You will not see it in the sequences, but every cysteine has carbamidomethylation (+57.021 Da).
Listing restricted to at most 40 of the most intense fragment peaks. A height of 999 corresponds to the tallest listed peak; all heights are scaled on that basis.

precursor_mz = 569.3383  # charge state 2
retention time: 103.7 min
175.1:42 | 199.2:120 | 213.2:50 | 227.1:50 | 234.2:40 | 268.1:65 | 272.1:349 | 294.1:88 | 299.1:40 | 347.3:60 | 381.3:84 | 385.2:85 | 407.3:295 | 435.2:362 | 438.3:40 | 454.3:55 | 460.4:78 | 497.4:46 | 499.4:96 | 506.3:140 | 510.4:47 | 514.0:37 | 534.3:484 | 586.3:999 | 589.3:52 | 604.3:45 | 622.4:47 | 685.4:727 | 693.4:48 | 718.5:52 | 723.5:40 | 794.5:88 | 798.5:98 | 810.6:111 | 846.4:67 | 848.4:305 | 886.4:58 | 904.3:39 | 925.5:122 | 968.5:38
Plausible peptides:
  EPIIVSNIPR: confident, 99%
Elemental formula: C51H88N14O15; Backbone bonds with an ion: 8 of 9; Observed mass: 1136.662 Da
Peak assignments: 175.1 is y_1; 199.2 is a_2; 227.1 is b_2; 272.1 is y_2; 294.1 is y_5^2+; 385.2 is y_3; 435.2 is b_4-H2O; 499.4 is y_4; 534.3 is b_5-H2O; 586.3 is y_5; 622.4 is b_6-NH3; 685.4 is y_6; 798.5 is y_7; 848.4 is b_8-H2O

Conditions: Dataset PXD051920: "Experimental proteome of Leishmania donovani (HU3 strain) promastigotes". Organism of origin: Leishmania donovani. The sample: strain: HU3; material: promastigote cells; time: mid-logarithmic growth phase; medium: RPMI with 10% fetal bovine serum and hemin. The peptides come from proteins digested with trypsin. Tandem mass spectra were obtained on LTQ Orbitrap Velos. Fragment masses are of low resolution, good to about 0.5 m/z.